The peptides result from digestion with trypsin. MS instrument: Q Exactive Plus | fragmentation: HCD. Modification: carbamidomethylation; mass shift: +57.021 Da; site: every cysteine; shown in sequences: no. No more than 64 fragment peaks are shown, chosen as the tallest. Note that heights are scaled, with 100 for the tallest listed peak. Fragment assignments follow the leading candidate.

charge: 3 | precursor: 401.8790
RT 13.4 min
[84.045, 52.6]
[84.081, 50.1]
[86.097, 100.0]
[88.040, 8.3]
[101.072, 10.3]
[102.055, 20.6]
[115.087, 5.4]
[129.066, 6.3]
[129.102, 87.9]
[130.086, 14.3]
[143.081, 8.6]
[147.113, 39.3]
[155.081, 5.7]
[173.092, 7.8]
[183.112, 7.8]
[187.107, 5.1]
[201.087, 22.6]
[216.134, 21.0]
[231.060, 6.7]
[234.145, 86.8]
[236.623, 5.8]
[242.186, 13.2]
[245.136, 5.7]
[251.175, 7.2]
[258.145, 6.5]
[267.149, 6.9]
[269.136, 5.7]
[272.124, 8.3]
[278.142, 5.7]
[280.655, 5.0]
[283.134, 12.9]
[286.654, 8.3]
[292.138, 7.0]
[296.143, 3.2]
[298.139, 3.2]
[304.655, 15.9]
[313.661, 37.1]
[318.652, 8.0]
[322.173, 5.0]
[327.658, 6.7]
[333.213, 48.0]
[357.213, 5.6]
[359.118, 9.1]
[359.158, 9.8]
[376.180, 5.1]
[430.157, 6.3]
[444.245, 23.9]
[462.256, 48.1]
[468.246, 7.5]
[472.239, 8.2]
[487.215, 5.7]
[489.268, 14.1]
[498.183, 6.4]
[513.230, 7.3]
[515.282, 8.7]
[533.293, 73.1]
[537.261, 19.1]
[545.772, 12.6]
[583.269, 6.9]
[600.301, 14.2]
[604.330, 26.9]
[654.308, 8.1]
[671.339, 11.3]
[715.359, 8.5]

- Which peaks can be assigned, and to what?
  86.097 imm. L/I, 129.102 y1-H2O, 234.145 y2, 533.293 y5, 84.045 imm. E-H2O, 84.081 imm. K-NH3, 462.256 y4, 333.213 y3, 147.113 y1, 604.330 y6, 444.245 y4-H2O, 201.087 int. AE, 216.134 y2-H2O, 102.055 imm. E, 537.261 y10-NH3²⁺, 130.086 y1-NH3, 600.301 b5, 242.186 b2, 545.772 y10²⁺, 671.339 b6, 101.072 imm. Q, 359.158 int. KDD, 359.118 int. DDQ, 515.282 y5-H2O, 143.081 int. AA, 715.359 y7-NH3, 272.124 int. AAE, 88.040 imm. D, 472.239 b4, 654.308 b6-NH3, 173.092 int. AE-CO, 292.138 b5-NH3²⁺, 583.269 b5-NH3, 267.149 y5²⁺, 231.060 int. DD, 327.658 b6-NH3²⁺, 258.145 y5-H2O²⁺, 430.157 int. DDQA, 236.623 b4²⁺, 487.215 int. KDDQ, 357.213 b3, 115.087 int. AA-CO, 187.107 int. VS

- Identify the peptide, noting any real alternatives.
  LKDDQAAEVSK, almost certain

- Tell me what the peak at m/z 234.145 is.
  The peak at m/z 234.145 is the ion y2, which here means the last 2 residues (SK), charge 1+.